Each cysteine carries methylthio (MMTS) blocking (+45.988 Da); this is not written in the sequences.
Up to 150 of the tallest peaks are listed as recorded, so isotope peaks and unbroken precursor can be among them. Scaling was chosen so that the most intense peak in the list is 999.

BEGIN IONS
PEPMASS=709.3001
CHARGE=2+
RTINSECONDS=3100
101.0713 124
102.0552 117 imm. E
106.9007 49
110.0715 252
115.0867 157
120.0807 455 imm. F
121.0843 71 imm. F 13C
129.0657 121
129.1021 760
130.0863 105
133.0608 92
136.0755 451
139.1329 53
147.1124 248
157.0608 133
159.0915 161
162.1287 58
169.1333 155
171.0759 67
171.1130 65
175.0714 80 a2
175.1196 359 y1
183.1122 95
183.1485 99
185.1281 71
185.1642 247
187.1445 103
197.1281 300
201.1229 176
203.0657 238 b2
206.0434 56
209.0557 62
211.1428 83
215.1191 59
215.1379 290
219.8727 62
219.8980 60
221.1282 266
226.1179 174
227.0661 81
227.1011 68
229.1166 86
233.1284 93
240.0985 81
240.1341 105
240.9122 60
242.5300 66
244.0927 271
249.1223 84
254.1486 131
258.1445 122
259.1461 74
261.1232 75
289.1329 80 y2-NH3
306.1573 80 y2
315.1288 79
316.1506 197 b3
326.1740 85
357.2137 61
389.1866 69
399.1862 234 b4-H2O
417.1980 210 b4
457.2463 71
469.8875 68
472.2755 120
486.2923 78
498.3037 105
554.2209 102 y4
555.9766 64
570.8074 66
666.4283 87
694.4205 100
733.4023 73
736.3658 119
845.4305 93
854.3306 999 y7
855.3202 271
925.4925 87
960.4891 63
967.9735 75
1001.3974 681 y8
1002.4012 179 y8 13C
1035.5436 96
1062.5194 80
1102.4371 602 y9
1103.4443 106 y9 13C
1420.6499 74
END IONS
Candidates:
* SDITFGNECVMR, 99%
PTMs: only the fixed ones
Chemical formula: C57H92N16O20S3
Precursor mass error: +1.4 ppm
Share of listed intensity explained: 35%
Bond coverage: 7 of 11
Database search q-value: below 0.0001
Observed mass: 1416.586 Da
Stretches of unproven order: S1-D2, G6-E8, C9-V10

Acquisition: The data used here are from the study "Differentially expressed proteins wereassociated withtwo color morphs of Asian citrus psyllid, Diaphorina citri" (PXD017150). Taxonomy: Diaphorina citri. Proteins were digested with trypsin. Acquisition was done on Q Exactive.